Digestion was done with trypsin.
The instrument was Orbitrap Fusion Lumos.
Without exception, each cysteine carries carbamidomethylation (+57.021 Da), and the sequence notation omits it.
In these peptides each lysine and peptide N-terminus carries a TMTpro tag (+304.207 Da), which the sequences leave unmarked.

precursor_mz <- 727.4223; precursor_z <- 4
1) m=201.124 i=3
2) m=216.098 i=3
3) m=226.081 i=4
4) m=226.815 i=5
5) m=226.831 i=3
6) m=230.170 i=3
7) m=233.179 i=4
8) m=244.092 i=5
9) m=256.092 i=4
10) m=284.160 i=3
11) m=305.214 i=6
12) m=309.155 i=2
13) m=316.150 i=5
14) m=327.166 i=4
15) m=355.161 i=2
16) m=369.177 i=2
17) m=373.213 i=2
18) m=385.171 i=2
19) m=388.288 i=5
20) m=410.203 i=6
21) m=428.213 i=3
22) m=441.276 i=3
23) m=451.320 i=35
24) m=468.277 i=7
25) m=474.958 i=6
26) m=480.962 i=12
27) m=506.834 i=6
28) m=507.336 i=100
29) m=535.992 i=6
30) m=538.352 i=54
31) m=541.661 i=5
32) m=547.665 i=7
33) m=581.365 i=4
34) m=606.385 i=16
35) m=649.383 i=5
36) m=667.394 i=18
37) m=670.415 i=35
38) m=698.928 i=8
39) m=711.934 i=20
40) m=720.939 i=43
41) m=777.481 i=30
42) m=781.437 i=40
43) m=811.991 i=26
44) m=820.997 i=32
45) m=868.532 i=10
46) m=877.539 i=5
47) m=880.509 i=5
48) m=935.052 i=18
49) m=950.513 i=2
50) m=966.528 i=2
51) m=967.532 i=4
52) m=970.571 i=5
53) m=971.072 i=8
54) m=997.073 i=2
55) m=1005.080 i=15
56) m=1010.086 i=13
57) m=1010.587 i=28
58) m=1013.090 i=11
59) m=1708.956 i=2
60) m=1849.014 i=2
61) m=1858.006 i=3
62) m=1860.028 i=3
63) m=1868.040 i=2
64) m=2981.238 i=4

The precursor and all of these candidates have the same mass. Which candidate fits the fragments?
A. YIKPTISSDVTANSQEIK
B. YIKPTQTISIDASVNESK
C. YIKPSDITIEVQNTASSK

The answer is B. Matches (b and y ions) = 5 for A, 17 for B and 5 for C.

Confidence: firm
Fragment ions: 507.34 b3++, 538.35 y2, 720.94 b7++, 781.44 y4, 451.32 y1, 670.42 b6++, 821.00 b9++, 777.48 b8++, 811.99 b9-H2O++, 711.93 b7-H2O++, 935.05 b11++, 667.39 y3, 606.39 b5++, 1005.08 b13-H2O++, 868.53 b10-H2O++, 971.07 b12++ isotope, 468.28 b1, 305.21 tag ion, 970.57 b12++, 649.38 y3-H2O, 316.15 int SID, 244.09 int NE, 880.51 y5, 877.54 b10++, 581.37 b2, 226.08 int NE-H2O, 967.53 y6, 327.17 int PTQ, 428.21 int PTQT, 201.12 int IS, 216.10 int NE-CO, 950.51 y6-NH3, 309.16 int PTQ-H2O